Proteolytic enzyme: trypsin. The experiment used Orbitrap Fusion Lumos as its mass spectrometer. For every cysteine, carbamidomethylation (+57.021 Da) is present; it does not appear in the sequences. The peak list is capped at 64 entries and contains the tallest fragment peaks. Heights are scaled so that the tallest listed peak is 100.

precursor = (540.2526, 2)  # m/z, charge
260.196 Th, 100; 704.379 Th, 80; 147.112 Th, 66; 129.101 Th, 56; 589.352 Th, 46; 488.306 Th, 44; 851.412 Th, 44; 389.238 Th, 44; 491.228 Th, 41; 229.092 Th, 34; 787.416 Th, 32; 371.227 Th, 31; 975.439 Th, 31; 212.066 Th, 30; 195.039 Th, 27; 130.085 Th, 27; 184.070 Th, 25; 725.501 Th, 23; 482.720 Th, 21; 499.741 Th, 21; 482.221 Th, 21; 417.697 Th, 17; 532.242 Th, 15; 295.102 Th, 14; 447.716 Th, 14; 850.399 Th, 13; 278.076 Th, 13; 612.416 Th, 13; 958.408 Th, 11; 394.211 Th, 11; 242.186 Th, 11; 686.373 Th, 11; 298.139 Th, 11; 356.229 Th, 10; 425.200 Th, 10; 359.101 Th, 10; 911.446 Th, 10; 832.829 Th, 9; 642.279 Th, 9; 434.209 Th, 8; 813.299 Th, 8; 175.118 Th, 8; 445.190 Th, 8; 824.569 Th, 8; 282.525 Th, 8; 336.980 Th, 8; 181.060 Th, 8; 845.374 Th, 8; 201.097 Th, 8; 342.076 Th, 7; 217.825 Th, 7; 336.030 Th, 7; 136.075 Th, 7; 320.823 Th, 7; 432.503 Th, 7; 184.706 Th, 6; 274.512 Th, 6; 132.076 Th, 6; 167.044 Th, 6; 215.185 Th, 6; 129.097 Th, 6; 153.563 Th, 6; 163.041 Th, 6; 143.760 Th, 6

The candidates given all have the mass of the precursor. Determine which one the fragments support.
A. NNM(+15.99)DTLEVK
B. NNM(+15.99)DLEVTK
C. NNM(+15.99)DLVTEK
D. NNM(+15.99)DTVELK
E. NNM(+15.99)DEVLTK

D fits best.

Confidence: very strong
Fragment assignments:
147.112	y1
260.196	y2
389.238	y3
488.306	y4
589.352	y5
704.379	y6
851.412	y7
229.092	b2
129.101	y1-H2O
130.085	y1-NH3
242.186	y2-H2O
371.227	y3-H2O
686.373	y6-H2O
787.416	y7-CH4SO
417.697	y7-NH3++
212.066	b2-NH3
359.101	b3-NH3
201.097	a2
445.190	int. DTVE